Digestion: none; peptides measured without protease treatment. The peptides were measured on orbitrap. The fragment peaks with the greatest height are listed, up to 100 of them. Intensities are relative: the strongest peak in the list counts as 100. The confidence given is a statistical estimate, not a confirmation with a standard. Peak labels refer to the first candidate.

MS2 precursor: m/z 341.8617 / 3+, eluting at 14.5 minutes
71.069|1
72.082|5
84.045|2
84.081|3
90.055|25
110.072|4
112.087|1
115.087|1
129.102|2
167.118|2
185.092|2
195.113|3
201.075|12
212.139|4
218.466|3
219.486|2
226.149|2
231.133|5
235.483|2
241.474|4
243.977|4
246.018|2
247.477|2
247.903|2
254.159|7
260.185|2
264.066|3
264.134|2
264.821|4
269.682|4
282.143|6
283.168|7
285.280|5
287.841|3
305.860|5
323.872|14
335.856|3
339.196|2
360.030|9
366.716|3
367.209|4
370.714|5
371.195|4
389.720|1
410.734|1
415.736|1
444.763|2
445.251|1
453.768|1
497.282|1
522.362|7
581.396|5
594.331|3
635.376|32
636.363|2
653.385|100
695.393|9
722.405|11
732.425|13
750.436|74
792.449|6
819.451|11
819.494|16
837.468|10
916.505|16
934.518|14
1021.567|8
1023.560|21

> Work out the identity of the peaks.
y(1) 90.055 | y(4) 371.195 | b(2) 254.159 | b(4)(2+) 269.682 | b(5) 653.385 | b(6) 750.436 | b(8) 934.518 | b(5)-H2O 635.376 | b(5)-NH3 636.363 | b(6)-H2O 732.425 | b(6)-H2O(2+) 366.716 | b(6)-NH3(2+) 367.209 | b(7)-NH3(2+) 415.736 | b(8)-H2O 916.505 | p-H2O(3+) 335.856 | int. PP-CO 167.118 | int. PS 185.092 | int. PP 195.113 | int. PPS-H2O 264.134 | int. PPS 282.143 | int. PRKD 497.282 | int. PRKDP 594.331 | Imm-K-NH3 84.081 | Imm-R-NH3 112.087

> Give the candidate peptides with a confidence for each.
RPRKDPPSA [0.99]

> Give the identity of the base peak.
The identity of the m/z 653.385 peak is b(5): the first 5 residues (RPRKD), charge 1+.